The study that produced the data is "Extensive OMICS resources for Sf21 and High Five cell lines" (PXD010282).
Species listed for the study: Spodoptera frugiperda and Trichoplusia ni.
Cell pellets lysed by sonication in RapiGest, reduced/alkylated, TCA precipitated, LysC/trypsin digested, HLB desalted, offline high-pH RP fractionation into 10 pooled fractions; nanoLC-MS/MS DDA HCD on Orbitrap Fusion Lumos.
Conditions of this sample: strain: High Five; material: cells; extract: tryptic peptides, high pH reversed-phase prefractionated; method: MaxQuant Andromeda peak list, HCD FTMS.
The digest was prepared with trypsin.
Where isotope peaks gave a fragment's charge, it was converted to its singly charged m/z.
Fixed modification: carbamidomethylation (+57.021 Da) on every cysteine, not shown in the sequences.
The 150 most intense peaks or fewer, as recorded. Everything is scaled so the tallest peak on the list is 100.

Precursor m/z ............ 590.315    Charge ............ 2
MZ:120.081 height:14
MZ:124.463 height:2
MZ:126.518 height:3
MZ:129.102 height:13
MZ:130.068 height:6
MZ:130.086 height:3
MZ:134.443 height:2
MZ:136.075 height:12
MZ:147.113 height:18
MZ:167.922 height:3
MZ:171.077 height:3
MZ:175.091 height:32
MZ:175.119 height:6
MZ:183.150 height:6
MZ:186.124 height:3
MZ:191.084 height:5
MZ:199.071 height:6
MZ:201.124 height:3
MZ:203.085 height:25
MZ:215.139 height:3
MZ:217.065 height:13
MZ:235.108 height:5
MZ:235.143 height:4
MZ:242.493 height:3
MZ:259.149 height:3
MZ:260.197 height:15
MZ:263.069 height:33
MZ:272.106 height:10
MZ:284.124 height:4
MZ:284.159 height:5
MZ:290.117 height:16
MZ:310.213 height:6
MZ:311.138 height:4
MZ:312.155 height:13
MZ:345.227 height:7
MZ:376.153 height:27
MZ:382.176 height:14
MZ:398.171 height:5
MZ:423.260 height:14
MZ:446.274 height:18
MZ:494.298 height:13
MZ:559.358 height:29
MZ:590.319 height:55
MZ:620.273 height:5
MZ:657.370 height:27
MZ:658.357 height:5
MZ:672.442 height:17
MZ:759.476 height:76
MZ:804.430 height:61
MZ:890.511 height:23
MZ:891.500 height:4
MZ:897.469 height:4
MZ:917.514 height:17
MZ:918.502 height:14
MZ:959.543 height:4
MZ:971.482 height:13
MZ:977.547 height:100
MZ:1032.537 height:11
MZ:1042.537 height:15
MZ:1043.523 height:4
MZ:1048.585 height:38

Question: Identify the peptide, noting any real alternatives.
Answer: MASMSLLTGLR (prob. 0.99)

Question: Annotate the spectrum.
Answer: 175.091 a_2; 175.119 y_1; 201.124 internal SL; 203.085 b_2; 215.139 internal LT; 272.106 b_3-H2O; 290.117 b_3; 345.227 y_3; 446.274 y_4; 559.358 y_5; 590.319 prec++; 672.442 y_6; 759.476 y_7; 890.511 y_8; 959.543 y_9-H2O; 977.547 y_9; 1048.585 y_10

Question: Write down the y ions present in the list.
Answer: y1, y3, y4, y5, y6, y7, y8, y9 and y10.

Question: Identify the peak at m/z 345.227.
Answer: What appears at m/z 345.227 is y_3, namely the last 3 residues (GLR), charge 1+.

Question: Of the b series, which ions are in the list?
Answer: b2 and b3.

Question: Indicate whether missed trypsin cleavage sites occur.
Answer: There are none.